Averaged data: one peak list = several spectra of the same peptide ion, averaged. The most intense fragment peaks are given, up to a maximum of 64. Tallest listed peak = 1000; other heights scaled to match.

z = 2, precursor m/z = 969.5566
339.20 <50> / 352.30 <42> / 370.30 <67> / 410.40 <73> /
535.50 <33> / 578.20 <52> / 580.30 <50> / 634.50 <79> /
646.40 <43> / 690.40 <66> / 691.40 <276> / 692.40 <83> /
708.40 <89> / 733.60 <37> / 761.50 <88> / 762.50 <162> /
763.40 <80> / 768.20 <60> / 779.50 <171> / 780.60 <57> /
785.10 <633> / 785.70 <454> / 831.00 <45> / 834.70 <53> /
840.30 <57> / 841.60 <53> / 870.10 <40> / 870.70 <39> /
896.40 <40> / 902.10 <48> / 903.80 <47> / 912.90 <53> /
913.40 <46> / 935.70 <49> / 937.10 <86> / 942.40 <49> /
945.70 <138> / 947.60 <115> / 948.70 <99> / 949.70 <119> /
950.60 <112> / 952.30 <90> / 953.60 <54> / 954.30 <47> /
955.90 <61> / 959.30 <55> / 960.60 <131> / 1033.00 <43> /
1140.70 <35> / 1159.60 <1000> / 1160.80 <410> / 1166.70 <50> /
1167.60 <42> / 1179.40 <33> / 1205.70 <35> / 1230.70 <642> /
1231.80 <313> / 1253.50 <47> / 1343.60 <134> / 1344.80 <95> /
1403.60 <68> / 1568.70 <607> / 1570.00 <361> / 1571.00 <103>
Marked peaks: y4 (535.50); y5 (634.50); y6 (733.60); y7 (834.70); y8 (947.60); y10 (1159.60); y10²⁺ (580.30); y11 (1230.70); y12 (1343.60); y14 (1568.70); y14²⁺ (785.10); y15²⁺ (841.60); y16²⁺ (870.10); b4 (370.30); b7 (708.40); b8 (779.50); b12 (1205.70); b14 (1403.60); b4-H2O (352.30); b6-NH3 (578.20); b7-H2O (690.40); b7-NH3 (691.40); b8-H2O (761.50); b8-NH3 (762.50); precursor-H2O²⁺ (960.60); b7-NH3 isotope (692.40); b8-NH3 isotope (763.40); b8 isotope (780.60); y11 isotope (1231.80)
Top candidate: QAGLPQIAPDLTVVQFIK
Confidence in the match: 0.99
Other possibilities: none close
Mods: none
Monoisotopic mass: 1937.0986 Da
Matched intensity: 62%
Bond coverage: 11 of 17
Source protein: Solute carrier organic anion transporter family member 2B1 (Slco2b1, Q9JHI3)
Residues: 329-346
Residues whose order the peaks leave open: Q1-A2, P5-Q6, P9-D10, Q15-K18

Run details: Sample: Rattus norvegicus. Ions fragmented via CID. Expect fragment mass errors of up to 0.5 m/z.